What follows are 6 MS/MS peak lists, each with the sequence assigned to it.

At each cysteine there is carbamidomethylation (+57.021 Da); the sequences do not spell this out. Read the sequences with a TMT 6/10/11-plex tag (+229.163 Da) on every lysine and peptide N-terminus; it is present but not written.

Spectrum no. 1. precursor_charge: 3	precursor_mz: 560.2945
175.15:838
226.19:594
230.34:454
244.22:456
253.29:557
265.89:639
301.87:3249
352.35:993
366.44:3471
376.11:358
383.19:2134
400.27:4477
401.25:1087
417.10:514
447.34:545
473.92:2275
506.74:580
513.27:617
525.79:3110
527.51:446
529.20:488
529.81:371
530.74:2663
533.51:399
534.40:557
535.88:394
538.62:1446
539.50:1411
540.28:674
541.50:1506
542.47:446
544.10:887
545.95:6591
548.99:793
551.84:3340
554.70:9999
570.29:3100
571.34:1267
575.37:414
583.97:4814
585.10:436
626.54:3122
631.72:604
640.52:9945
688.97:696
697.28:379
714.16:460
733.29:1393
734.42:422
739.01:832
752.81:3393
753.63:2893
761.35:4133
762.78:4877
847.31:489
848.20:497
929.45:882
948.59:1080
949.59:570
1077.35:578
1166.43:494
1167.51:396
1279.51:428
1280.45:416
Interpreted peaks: 175.15 -> y1, 244.22 -> b2²⁺, 301.87 -> b3²⁺, 366.44 -> b4²⁺, 383.19 -> y3-NH3, 400.27 -> y3, 401.25 -> y3+i, 473.92 -> b6²⁺, 513.27 -> y4, 530.74 -> y9-NH3²⁺ or y9-H2O²⁺, 570.29 -> y5, 571.34 -> y5+i, 583.97 -> b8²⁺, 640.52 -> b9²⁺, 688.97 -> b10²⁺, 733.29 -> y6, 734.42 -> y6+i, 752.81 -> b11²⁺, 847.31 -> y7, 929.45 -> b6-NH3, 948.59 -> y8, 949.59 -> y8+i, 1077.35 -> y9, 1166.43 -> b8, 1167.51 -> b8+i, 1279.51 -> b9, 1280.45 -> b9+i
Top candidate: TRDETNYGIPQR, probability 99%
PTMs: only the fixed ones
Bonds covered: 10 of 11

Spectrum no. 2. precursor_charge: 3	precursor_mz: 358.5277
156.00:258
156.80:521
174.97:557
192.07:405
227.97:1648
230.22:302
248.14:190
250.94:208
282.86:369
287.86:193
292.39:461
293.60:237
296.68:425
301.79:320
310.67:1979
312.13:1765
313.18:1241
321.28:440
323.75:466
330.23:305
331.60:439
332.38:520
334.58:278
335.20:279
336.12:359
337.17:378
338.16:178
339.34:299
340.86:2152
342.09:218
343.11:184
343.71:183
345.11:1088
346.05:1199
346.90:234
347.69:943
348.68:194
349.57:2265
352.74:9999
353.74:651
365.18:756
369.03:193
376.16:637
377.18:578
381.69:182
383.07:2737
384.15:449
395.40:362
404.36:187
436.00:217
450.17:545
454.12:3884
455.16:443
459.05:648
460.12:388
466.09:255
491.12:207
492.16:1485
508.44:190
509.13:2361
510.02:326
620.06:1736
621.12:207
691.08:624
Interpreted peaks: 174.97 -> y1, 227.97 -> y4²⁺, 310.67 -> b3²⁺, 312.13 -> y2, 345.11 -> b1, 346.05 -> b4²⁺, 352.74 -> p-H2O³⁺, 383.07 -> y3, 384.15 -> y3+i, 450.17 -> b6²⁺, 454.12 -> y4, 455.16 -> y4+i, 492.16 -> b2, 620.06 -> b3, 621.12 -> b3+i
Top candidate: N[+0.9840]FQAAHR, probability 98%
PTMs: deamidation on N1
Bonds covered: 6 of 6

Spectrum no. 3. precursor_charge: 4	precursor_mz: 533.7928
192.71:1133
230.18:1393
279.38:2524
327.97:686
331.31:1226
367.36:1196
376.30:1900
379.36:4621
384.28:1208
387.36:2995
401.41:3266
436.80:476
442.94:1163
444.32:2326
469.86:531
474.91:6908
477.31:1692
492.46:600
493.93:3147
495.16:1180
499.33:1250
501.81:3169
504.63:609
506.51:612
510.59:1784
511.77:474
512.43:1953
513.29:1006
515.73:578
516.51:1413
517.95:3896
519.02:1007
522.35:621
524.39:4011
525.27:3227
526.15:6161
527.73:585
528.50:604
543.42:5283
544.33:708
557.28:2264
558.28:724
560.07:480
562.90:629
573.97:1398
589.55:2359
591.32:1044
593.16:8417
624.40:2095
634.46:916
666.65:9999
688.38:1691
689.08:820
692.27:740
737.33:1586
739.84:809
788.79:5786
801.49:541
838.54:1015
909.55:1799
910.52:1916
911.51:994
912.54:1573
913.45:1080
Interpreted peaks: 279.38 -> b2²⁺, 327.97 -> b3²⁺, 367.36 -> b1, 376.30 -> y1, 379.36 -> y5²⁺, 401.41 -> b4²⁺, 436.80 -> y6²⁺, 474.91 -> b5²⁺, 493.93 -> y7²⁺, 524.39 -> b6²⁺, 526.15 -> y12³⁺, 543.42 -> y8²⁺, 557.28 -> b2, 558.28 -> b2+i, 573.97 -> b7²⁺, 589.55 -> y13³⁺, 593.16 -> y9²⁺, 666.65 -> y10²⁺, 688.38 -> b9²⁺, 739.84 -> y11²⁺, 788.79 -> y12²⁺, 801.49 -> b4
Top candidate: HW[+3.9949]PFM[+15.9949]VVNDAGRPK, probability 90%
PTMs: oxidation to kynurenine on W2 and oxidation on M5
Bonds covered: 10 of 13

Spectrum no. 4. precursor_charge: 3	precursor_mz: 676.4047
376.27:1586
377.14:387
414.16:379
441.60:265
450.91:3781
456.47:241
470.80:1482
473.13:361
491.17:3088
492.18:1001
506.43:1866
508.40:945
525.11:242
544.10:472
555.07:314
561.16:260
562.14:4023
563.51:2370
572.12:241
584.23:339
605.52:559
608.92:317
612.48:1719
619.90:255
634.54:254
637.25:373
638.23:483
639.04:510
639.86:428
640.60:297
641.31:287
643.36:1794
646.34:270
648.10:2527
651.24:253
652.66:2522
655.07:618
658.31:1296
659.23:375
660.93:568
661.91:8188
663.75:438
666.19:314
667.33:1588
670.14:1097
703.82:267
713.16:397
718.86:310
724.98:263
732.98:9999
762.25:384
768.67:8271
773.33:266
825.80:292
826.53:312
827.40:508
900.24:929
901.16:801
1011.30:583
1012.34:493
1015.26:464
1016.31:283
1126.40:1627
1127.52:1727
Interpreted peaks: 376.27 -> y1, 377.14 -> y1+i, 450.91 -> y7²⁺, 470.80 -> b7²⁺, 473.13 -> y2-H2O, 491.17 -> y2, 492.18 -> y2+i, 506.43 -> b8²⁺, 508.40 -> y8²⁺, 562.14 -> y3, 563.51 -> b9²⁺, 612.48 -> b10²⁺, 648.10 -> b11²⁺ or y11-H2O²⁺, 658.31 -> y4-NH3, 659.23 -> y4-NH3+i, 667.33 -> b12-H2O²⁺, 670.14 -> p-H2O³⁺, 713.16 -> b5, 732.98 -> b13²⁺, 768.67 -> b14²⁺, 825.80 -> b15²⁺, 827.40 -> b6, 900.24 -> y7, 1011.30 -> b8, 1015.26 -> y8, 1016.31 -> y8+i, 1126.40 -> b9
Top candidate: LLSAVNLADPAGLADK picked at isotope +1, probability 99%
PTMs: only the fixed ones
Bonds covered: 9 of 15

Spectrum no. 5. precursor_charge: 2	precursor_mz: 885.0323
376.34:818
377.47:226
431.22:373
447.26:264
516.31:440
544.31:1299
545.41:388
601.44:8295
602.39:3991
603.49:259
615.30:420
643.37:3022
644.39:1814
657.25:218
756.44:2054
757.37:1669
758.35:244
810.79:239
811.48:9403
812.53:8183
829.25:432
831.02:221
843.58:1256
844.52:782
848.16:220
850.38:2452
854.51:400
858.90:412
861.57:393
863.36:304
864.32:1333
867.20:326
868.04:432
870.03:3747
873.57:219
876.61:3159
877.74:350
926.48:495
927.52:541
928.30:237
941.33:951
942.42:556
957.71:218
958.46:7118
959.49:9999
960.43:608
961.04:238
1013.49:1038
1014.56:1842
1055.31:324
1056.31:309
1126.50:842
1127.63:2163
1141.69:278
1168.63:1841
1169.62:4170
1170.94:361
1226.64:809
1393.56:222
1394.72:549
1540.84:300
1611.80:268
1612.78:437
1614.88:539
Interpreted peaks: 376.34 -> y1, 377.47 -> y1+i, 431.22 -> b2, 447.26 -> y2, 516.31 -> a3, 544.31 -> b3, 545.41 -> b3+i, 601.44 -> y4, 602.39 -> y4+i, 615.30 -> a4, 643.37 -> b4, 756.44 -> b5, 811.48 -> y6, 843.58 -> b6, 844.52 -> b6+i, 926.48 -> y7, 941.33 -> b7-NH3, 942.42 -> b7-NH3+i, 958.46 -> b7, 1013.49 -> y8, 1126.50 -> y9, 1168.63 -> b9
Top candidate: SNLVISDPIPGAK, probability 99%
PTMs: only the fixed ones
Bonds covered: 9 of 12

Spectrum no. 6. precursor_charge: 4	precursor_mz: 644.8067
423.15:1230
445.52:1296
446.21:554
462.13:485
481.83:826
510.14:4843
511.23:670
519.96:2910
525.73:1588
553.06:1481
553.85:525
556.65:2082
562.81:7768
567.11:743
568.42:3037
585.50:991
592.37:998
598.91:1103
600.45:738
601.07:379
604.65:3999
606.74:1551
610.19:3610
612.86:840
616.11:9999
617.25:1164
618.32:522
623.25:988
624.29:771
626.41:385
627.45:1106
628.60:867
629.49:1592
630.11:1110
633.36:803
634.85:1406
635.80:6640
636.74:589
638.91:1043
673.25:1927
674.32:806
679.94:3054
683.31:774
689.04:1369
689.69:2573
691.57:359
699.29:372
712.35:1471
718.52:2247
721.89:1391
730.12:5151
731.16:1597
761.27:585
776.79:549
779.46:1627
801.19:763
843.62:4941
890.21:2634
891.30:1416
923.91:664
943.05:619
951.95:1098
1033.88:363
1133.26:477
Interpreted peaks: 423.15 -> y3, 510.14 -> y4, 511.23 -> y4+i, 519.96 -> b11³⁺, 562.81 -> b12³⁺, 567.11 -> y9²⁺, 592.37 -> b8²⁺, 616.11 -> b13³⁺, 673.25 -> y5, 674.32 -> y5+i, 699.29 -> y17³⁺, 718.52 -> b16³⁺, 721.89 -> b10²⁺, 730.12 -> y6, 731.16 -> y6+i, 779.46 -> b11²⁺, 843.62 -> b12²⁺, 890.21 -> y7, 891.30 -> y7+i, 951.95 -> b14²⁺, 1133.26 -> y9
Top candidate: IHTGERPYVCDQCGYSFTR picked at isotope +1, probability 99%
PTMs: only the fixed ones
Bonds covered: 9 of 18

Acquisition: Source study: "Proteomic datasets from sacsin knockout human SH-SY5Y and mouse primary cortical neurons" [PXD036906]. Organism: Mus musculus. The proteins had been digested by trypsin. Precursor fragmentation: CID. Fragment tolerance: 0.5 m/z.